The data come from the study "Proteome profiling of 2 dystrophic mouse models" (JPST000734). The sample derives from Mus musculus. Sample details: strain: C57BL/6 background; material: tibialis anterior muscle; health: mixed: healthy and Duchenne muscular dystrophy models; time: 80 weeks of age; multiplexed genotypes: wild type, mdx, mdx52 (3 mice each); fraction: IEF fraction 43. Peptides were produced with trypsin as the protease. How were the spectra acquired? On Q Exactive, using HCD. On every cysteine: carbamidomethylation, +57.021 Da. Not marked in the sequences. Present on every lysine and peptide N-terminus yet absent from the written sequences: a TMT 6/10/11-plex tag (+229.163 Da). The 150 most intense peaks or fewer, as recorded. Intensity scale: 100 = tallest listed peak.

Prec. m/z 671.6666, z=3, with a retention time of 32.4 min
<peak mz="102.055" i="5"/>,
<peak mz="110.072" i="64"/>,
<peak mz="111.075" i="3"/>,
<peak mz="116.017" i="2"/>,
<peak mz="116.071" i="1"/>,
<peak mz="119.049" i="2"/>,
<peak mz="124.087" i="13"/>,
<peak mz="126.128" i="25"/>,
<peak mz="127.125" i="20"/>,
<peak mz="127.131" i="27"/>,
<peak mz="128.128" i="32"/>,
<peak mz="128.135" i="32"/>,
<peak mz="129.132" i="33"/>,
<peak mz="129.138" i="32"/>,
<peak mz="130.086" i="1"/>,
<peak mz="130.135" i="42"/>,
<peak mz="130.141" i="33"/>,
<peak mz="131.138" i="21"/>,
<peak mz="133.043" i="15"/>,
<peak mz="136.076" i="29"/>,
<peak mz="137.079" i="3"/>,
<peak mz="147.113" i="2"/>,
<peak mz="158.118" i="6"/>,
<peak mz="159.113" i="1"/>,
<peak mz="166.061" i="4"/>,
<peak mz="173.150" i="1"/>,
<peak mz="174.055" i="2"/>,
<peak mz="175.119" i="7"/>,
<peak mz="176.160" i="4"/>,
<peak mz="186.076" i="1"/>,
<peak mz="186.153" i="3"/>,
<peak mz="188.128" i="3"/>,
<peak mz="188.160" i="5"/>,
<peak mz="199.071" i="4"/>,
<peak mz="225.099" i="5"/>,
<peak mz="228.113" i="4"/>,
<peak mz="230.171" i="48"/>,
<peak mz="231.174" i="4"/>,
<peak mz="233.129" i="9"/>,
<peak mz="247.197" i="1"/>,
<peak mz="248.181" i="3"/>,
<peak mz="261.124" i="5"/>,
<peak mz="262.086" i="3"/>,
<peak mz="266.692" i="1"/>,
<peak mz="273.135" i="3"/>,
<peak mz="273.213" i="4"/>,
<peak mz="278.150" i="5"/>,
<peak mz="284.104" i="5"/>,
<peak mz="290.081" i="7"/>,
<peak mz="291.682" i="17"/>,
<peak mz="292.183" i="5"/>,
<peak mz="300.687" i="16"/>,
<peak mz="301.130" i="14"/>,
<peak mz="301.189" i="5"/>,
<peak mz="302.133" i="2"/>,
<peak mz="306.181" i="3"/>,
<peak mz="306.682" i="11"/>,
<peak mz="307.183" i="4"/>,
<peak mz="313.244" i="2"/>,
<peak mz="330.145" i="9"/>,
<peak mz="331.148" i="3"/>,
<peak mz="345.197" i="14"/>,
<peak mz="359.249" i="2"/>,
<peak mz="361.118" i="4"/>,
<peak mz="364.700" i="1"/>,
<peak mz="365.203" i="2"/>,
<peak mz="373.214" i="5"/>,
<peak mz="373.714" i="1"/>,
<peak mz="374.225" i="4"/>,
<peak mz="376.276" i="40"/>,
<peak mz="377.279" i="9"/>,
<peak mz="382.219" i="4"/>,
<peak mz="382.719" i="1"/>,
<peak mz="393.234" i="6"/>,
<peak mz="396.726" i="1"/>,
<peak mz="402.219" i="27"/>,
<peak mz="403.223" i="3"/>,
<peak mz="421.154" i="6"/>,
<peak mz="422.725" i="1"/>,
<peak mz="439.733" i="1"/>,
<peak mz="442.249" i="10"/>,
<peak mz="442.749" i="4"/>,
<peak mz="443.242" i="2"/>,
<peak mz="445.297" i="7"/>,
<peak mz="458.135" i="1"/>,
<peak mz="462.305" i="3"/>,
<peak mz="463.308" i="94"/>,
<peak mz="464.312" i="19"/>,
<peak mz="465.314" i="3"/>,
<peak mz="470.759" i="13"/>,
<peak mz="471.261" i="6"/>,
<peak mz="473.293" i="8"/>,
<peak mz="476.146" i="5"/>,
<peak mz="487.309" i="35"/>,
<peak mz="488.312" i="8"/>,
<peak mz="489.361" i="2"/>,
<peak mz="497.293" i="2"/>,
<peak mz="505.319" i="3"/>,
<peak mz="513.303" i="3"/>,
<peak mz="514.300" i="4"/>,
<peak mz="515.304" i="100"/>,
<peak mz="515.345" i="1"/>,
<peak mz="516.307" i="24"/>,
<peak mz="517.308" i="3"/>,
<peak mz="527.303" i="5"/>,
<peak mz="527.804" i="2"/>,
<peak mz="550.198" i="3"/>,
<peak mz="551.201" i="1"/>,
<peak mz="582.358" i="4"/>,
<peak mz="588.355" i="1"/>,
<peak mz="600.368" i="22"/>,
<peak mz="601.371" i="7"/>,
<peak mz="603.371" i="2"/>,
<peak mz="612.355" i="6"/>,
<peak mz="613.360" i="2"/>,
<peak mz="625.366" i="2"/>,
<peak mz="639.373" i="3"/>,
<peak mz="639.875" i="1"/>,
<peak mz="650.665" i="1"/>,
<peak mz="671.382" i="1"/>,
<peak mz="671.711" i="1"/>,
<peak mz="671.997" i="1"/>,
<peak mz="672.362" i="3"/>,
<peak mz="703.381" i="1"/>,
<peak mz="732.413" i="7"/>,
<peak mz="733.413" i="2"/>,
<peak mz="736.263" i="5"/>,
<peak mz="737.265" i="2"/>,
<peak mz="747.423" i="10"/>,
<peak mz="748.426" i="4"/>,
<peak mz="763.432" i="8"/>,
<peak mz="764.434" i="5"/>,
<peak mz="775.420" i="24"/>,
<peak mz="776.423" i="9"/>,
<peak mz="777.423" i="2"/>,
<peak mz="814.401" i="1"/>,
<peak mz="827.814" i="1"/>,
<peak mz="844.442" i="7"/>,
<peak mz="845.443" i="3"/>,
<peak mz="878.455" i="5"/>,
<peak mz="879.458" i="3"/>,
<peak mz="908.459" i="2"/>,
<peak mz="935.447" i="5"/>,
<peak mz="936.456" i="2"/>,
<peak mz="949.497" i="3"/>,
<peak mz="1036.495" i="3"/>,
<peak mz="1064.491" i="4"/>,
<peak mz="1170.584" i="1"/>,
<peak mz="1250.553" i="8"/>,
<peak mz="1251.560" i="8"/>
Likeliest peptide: DGLPYCEADYHSK
P(correct): 0.99
Modifications: only the fixed ones; Error: +3.2 ppm; Bond coverage: 12 of 12; Taxon: Mus musculus; Neutral mass: 2011.978 Da
Explained peaks: [(102.055, "E immonium"), (110.072, "H immonium"), (111.075, "H immonium 13C"), (126.128, "tag reporter"), (127.125, "tag reporter"), (127.131, "tag reporter"), (128.128, "tag reporter"), (128.135, "tag reporter"), (129.132, "tag reporter"), (129.138, "tag reporter"), (130.135, "tag reporter"), (130.141, "tag reporter"), (131.138, "tag reporter"), (133.043, "C(cam) immonium"), (136.076, "Y immonium"), (137.079, "Y immonium 13C"), (225.099, "internal-HS"), (230.171, "cleaved tag"), (231.174, "cleaved tag 13C"), (233.129, "internal-PY-CO"), (261.124, "internal-PY"), (262.086, "internal-CE-CO"), (273.135, "internal-YH-CO"), (290.081, "internal-CE"), (291.682, "y(3)-H2O^2"), (292.183, "y(3)-H2O^2 13C"), (300.687, "y(3)^2"), (301.130, "internal-YH"), (301.189, "y(3)^2 13C"), (302.133, "internal-YH 13C"), (345.197, "b(1)"), (359.249, "y(1)-NH3"), (361.118, "internal-CEA"), (373.214, "y(4)-H2O^2"), (373.714, "y(4)-H2O^2 13C"), (374.225, "a(2)"), (376.276, "y(1)"), (377.279, "y(1) 13C"), (382.219, "y(4)^2"), (382.719, "y(4)^2 13C"), (402.219, "b(2)"), (403.223, "b(2) 13C"), (421.154, "internal-PYC"), (439.733, "y(5)^2"), (445.297, "y(2)-H2O"), (463.308, "y(2)"), (464.312, "y(2) 13C"), (465.314, "y(2) 13C2"), (476.146, "internal-CEAD"), (487.309, "a(3)"), (488.312, "a(3) 13C"), (497.293, "b(3)-H2O"), (515.304, "b(3)"), (516.307, "b(3) 13C"), (517.308, "b(3) 13C2"), (550.198, "internal-PYCE"), (551.201, "internal-PYCE 13C"), (582.358, "y(3)-H2O"), (600.368, "y(3)"), (601.371, "y(3) 13C"), (612.355, "b(4)"), (613.360, "b(4) 13C"), (736.263, "internal-PYCEAD"), (737.265, "internal-PYCEAD 13C"), (747.423, "a(5)"), (748.426, "a(5) 13C"), (763.432, "y(4)"), (764.434, "y(4) 13C"), (775.420, "b(5)"), (776.423, "b(5) 13C"), (777.423, "b(5) 13C2"), (878.455, "y(5)"), (879.458, "y(5) 13C"), (935.447, "b(6)"), (936.456, "b(6) 13C"), (949.497, "y(6)"), (1036.495, "a(7)"), (1064.491, "b(7)"), (1250.553, "b(9)"), (1251.560, "b(9) 13C")]